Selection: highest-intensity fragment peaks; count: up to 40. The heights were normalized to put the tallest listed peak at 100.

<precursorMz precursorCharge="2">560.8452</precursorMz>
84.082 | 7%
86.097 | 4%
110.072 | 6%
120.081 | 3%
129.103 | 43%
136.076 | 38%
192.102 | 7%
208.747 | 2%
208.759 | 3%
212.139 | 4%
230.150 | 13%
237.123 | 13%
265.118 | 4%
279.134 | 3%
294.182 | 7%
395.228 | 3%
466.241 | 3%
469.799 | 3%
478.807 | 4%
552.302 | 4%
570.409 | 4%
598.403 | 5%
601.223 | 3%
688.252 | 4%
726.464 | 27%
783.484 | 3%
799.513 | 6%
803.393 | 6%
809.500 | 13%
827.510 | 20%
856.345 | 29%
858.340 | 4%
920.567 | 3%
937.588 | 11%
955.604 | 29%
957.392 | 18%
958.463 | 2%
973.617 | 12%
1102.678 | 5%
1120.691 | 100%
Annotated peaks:
* 84.082 = K-NH3 immonium
* 86.097 = L/I immonium
* 120.081 = F immonium
* 294.182 = y2
* 395.228 = y3
* 570.409 = a5
* 598.403 = b5
* 726.464 = b6
* 799.513 = a7
* 809.500 = b7-H2O
* 827.510 = b7
* 937.588 = b8-H2O
* 955.604 = b8
* 1120.691 = precursor
Best candidate: KRLTVQTKF - near certain, 99%
Elemental formula: C51H89N15O13
Calculated mass: 1119.6764 Da
Intensity explained: 50%
Cleavages seen: 4 of 8
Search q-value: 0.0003
Stretches of unproven order: K1-V5

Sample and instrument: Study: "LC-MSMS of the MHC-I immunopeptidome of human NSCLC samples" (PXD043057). Biological source: Homo sapiens. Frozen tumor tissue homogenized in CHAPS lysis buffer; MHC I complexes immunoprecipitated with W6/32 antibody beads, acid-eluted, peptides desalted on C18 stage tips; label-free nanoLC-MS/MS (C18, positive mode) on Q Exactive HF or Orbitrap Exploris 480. Experimental condition: material: lung tumor tissue; clinical group: non-small cell lung carcinoma; extract: MHC class I immunoprecipitation (W6/32), eluted peptides. Keep in mind that nobody digested this sample with a protease before measuring it.